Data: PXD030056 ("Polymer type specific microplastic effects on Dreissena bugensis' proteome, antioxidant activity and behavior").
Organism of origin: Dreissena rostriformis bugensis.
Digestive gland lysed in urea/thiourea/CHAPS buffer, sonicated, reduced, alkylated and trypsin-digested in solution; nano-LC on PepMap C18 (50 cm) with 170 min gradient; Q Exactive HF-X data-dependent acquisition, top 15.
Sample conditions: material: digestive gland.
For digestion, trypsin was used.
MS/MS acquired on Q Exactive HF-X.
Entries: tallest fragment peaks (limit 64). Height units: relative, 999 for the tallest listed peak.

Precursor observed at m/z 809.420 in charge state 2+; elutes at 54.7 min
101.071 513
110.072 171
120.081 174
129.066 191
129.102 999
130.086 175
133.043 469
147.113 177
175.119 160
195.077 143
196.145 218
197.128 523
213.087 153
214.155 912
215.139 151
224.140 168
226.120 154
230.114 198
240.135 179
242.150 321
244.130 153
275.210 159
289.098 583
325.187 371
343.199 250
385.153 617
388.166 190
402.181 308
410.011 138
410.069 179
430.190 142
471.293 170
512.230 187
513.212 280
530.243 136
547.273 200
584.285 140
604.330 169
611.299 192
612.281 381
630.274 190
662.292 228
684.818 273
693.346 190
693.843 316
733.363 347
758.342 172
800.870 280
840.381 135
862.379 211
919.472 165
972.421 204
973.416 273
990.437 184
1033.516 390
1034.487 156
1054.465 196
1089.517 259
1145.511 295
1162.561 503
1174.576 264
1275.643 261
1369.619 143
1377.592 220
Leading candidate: LTQLENSVEAEEKK, almost certain
Modifications: none
Matched intensity: 32%
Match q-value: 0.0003
From protein: Uncharacterized protein (DPMN_088340, A0A9D4QX75)
Order not shown by the fragments: L1-T2, S7-E9, A10-E12
Peak assignments: 101.071 -> Q immonium, 129.102 -> y1-H2O, 130.086 -> y1-NH3, 147.113 -> y1, 197.128 -> b2-H2O, 215.139 -> b2, 275.210 -> y2, 325.187 -> b3-H2O, 343.199 -> b3, 430.190 -> internal ENSV, 604.330 -> y5, 693.346 -> y12-H2O++, 693.843 -> y12-NH3++, 919.472 -> y8, 1033.516 -> y9, 1162.561 -> y10, 1275.643 -> y11